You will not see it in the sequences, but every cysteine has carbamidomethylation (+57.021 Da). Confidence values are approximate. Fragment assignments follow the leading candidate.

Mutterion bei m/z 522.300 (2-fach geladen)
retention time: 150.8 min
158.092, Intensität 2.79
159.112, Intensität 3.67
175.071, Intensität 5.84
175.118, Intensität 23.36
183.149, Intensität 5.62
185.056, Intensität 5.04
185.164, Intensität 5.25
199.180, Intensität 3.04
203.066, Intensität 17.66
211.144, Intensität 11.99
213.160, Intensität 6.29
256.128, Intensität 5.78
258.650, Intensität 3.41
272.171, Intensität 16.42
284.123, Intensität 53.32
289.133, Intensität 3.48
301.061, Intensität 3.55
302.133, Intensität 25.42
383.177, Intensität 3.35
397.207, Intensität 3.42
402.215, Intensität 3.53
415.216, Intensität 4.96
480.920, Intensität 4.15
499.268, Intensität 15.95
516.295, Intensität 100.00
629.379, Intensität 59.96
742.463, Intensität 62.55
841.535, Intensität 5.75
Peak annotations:
158.092,y1-NH3+
175.071,a2+
175.118,y1+
183.149,int LP-CO
185.056,b2-H2O+
185.164,int VL-CO
203.066,b2+
211.144,int LP
213.160,int VL
258.650,y4++
284.123,b3-H2O+
289.133,y2-NH3+
302.133,b3+
397.207,b4-H2O+
402.215,y3-NH3+
415.216,b4+
499.268,y4-NH3+
516.295,y4+
629.379,y5+
742.463,y6+
841.535,y7+
Sequences that fit:
- DSVLLPLMR, confident
Chemical formula: C46H82N12O13S
Explained intensity: 91%
Protein's organism: Pseudomonas aeruginosa
Measured neutral mass: 1042.585 Da
Order not fixed by the main ion series: D1-S2, P6-M8

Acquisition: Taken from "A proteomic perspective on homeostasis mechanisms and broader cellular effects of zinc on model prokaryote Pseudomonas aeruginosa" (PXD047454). The specimen is from Pseudomonas aeruginosa PAO1. Recorded for this sample: material: cells; medium: M9 minimal medium; time: 16 h (mid-log phase). The protease used was trypsin. The instrument used was Q Exactive.